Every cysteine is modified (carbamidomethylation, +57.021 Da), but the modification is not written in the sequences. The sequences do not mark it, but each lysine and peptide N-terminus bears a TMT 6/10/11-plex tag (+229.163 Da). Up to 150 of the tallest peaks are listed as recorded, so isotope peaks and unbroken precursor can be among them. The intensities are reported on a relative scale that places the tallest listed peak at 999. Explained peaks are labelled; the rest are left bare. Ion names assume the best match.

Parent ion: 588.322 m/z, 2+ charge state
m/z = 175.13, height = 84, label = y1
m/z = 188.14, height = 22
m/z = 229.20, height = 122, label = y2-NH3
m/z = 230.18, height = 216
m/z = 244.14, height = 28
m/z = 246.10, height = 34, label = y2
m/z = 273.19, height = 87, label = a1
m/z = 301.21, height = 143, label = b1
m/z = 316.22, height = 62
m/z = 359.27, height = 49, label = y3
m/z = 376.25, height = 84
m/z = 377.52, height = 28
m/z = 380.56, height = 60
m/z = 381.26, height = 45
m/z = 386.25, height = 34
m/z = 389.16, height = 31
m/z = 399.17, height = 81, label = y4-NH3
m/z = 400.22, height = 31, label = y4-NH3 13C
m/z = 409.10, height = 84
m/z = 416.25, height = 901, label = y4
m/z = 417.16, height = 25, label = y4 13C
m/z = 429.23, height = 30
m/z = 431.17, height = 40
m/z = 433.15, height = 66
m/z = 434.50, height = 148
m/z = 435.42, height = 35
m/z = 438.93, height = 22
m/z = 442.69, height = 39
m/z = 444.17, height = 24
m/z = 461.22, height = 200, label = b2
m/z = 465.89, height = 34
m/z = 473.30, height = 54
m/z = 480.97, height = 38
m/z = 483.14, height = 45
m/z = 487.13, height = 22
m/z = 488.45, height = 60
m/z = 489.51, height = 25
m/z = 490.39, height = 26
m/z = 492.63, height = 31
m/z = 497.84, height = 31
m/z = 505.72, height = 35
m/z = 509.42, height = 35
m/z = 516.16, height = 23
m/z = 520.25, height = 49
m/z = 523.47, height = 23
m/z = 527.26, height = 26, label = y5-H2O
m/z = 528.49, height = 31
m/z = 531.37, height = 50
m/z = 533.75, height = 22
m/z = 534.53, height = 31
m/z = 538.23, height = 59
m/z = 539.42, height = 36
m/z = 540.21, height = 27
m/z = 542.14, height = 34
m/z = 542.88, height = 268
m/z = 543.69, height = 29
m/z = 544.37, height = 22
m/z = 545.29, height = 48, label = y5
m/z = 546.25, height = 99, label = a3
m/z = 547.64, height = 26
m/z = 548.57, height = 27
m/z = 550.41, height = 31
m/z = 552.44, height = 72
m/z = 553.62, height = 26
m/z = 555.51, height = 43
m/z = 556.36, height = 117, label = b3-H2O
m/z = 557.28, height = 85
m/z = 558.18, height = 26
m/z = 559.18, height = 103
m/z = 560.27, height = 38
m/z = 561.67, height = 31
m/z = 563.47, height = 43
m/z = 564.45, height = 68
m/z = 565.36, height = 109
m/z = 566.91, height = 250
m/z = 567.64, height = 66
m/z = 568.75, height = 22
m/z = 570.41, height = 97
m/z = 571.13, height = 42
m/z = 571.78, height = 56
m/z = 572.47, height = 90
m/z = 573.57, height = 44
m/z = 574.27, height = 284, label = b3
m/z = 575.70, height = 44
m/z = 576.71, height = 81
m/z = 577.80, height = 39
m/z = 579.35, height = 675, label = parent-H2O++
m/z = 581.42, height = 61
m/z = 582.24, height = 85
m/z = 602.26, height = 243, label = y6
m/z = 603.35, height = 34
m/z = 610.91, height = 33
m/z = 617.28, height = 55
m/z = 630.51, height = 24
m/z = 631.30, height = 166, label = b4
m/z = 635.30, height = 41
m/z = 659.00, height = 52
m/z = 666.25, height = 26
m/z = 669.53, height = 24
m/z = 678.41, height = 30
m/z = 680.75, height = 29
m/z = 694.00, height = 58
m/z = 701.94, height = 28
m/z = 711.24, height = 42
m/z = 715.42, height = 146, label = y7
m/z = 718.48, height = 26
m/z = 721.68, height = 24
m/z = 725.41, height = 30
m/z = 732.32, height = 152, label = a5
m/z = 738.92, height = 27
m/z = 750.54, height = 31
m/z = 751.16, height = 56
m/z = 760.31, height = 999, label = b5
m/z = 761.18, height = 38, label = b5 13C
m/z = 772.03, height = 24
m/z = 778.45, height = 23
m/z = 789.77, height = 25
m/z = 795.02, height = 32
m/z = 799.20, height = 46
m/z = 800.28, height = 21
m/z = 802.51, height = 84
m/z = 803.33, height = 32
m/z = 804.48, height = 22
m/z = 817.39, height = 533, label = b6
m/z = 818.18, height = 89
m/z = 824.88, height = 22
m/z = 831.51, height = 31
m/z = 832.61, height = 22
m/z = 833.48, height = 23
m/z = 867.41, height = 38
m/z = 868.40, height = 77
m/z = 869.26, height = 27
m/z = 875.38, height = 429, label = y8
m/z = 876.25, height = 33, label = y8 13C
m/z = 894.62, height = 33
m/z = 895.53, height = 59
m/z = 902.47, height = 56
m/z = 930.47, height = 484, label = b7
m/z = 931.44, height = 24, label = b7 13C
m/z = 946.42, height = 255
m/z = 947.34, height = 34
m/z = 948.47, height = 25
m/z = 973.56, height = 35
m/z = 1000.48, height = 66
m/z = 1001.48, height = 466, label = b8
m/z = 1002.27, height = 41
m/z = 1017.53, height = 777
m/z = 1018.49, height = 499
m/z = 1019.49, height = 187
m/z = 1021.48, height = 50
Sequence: ACIGEGLAR (prob. 99%)
Mods: only the fixed ones | Chemical formula: C46[13C]4H87N14[15N]O15S | Explained intensity: 48% | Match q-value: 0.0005 | Species: Rattus norvegicus

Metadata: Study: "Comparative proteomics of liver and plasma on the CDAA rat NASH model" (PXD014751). The sample originates from Rattus norvegicus. enzyme=trypsin. Tandem mass spectra were obtained on Orbitrap Fusion Lumos by means of CID fragmentation. The fragment scans are low resolution (about ±0.5 m/z).